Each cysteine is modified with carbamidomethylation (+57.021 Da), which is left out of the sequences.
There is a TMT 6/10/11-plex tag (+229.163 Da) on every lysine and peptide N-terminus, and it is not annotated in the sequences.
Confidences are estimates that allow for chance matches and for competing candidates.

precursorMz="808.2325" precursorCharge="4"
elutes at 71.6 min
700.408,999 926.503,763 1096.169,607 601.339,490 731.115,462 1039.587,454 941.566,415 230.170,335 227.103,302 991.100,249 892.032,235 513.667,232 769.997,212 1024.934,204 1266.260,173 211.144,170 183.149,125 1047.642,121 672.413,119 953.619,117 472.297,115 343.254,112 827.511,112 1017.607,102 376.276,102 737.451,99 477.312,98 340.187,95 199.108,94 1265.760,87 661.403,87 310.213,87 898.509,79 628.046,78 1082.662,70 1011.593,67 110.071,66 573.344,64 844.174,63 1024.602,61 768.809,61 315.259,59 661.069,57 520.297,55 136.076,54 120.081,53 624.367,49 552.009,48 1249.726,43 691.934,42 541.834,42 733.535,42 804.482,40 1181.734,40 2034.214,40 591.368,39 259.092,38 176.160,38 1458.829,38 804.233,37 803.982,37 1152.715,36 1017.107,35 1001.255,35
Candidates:
* IEEVPELPLVVEDKVEGYKK [99%]
Mass error: -0.7 ppm; Intensity explained: 90%; Bonds covered: 17 of 19; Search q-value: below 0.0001; Protein match: Large ribosomal subunit protein uL4 (Rpl4, Q9D8E6); Position in protein: 144-163; Neutral mass: 3228.901 Da; Order not shown by the fragments: P5-E6, G17-Y18
Ion assignments: y1 at 376.28, y2 at 733.54, y4 at 953.62, y4 2+ at 477.31, y5 at 1082.66, y5 2+ at 541.83, y6 at 1181.73, y6 2+ at 591.37, y7 2+ at 770.00, y7 3+ at 513.67, y8 2+ at 827.51, y8 3+ at 552.01, y9 2+ at 892.03, y10 2+ at 941.57, y10 3+ at 628.05, y11 2+ at 991.10, y11 3+ at 661.07, y12 2+ at 1047.64, y13 2+ at 1096.17, y13 3+ at 731.12, y14 2+ at 1152.72, y14 3+ at 768.81, y16 2+ at 1265.76, y16 3+ at 844.17, b1 at 343.25, b2 at 472.30, b3 at 601.34, b4 at 700.41, b6 at 926.50, b7 at 1039.59, b9 at 1249.73, a1 at 315.26, a3 at 573.34, a4 at 672.41, a6 at 898.51, a7 at 1011.59, precursor-NH3 4+ at 803.98, internal-LP-CO at 183.15, internal-PE-CO at 199.11, internal-LP at 211.14, internal-PE at 227.10, internal-EE at 259.09, internal-PLV at 310.21, internal-PEL at 340.19, imm. Y at 136.08, intact tag at 230.17, y11 3+ 13C at 661.40, precursor-NH3 4+ 13C at 804.23, precursor-NH3 4+ 13C2 at 804.48, y16 2+ 13C at 1266.26

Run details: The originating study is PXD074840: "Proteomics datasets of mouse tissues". The sample under study is from Mus musculus. Sample details: strain: C57BL/6N; sex: male and female mixed in TMT set. Digestion protease: trypsin. The spectra come from Orbitrap Exploris 240, and fragmentation was by HCD.